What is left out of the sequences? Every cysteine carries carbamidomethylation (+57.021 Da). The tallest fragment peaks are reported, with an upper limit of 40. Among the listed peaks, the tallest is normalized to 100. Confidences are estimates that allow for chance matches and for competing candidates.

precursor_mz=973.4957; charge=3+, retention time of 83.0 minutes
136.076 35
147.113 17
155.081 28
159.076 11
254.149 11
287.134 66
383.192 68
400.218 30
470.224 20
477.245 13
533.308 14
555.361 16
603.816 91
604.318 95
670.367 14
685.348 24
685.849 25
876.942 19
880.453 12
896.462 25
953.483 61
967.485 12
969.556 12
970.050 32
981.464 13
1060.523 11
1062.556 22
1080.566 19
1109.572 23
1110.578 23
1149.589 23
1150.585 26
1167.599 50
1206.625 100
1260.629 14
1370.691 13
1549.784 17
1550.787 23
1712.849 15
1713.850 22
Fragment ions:
y1 +K 147.113
y4 +SWL 533.308
y5 +H 670.367
y7 +PE 896.462
y8 +G 953.483
y8^2 477.245
y10 +GV 1109.572
y11 +P 1206.625
y11^2 603.816
y12^2 +Y 685.348
b2 +TG 159.076
b3 +Q 287.134
b4 +I 400.218
b8 880.453
b9 +S 967.485
b10 +I 1080.566
b11 +S 1167.599
b15 1549.784
b16 +Y 1712.849
b4-17 383.192
b10-18 1062.556
b11-18 1149.589
PG internal 155.081
PGV internal 254.149
imm Y 136.076
y11^2 isotope 604.318
y12^2 isotope 685.849
y10 isotope 1110.578
b11-18 isotope 1150.585
b15 isotope 1550.787
b16 isotope 1713.850
Top hit: TGQIIETHSISPGLDYPGVGPEHSWLK (confident, 99%)
Calculated mass: 2917.4610 Da
Precursor error: +1.5 ppm
Explained intensity: 87%
Bonds covered: 15 of 26
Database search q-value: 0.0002
Protein: Tryptophan synthase (A0A0F7SQ36)
Position in protein: 561-587
Organism: Phaffia rhodozyma

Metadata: The sample was obtained from Phaffia rhodozyma. Sample conditions: strain: CBS 6938; material: cells; time: 12 h culture; extract: K-ε-GG ubiquitin remnant peptide enrichment. The proteins underwent trypsin digestion. Which instrument and fragmentation? Q Exactive HF-X and HCD.